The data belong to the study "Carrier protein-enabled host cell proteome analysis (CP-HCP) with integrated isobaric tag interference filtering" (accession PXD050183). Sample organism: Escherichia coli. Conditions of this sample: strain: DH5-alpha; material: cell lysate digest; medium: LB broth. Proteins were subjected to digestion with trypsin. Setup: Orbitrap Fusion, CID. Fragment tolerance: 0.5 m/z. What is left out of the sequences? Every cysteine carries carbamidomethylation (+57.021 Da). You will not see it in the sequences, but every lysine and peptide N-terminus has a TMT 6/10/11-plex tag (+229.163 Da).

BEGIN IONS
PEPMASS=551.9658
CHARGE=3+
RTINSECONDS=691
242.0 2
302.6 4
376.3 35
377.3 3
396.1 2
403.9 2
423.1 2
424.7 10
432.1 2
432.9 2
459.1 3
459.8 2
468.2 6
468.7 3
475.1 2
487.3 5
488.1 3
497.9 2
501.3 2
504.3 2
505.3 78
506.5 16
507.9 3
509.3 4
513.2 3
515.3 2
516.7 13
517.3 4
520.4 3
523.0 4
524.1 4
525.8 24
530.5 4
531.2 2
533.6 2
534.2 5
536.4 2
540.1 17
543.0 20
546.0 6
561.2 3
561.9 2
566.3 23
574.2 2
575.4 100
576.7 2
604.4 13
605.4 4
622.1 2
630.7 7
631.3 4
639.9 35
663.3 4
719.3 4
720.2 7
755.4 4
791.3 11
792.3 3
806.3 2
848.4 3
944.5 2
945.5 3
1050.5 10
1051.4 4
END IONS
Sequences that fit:
1) STGTSGAGSDVEK, high
Formula: C62[13C]8H118N16[15N]2O27
Theoretical neutral mass: 1652.8623 Da
Matched intensity: 70%
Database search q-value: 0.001
Protein: Phosphate acetyltransferase (pta, P0A9M8)
Protein's organism: Escherichia coli
Neutral mass: 1652.876 Da
Assigned peaks:
y1	376.3
y2	505.3
y3	604.4
y4	719.3
y9²⁺	540.1
b5	663.3
b7	791.3
b8	848.4
b8²⁺	424.7
b10	1050.5
b10²⁺	525.8
b11²⁺	575.4
b12²⁺	639.9
b10-H2O²⁺	516.7
b11-H2O²⁺	566.3
y1 M+1	377.3
y3 M+1	605.4
b7 M+1	792.3
b10 M+1	1051.4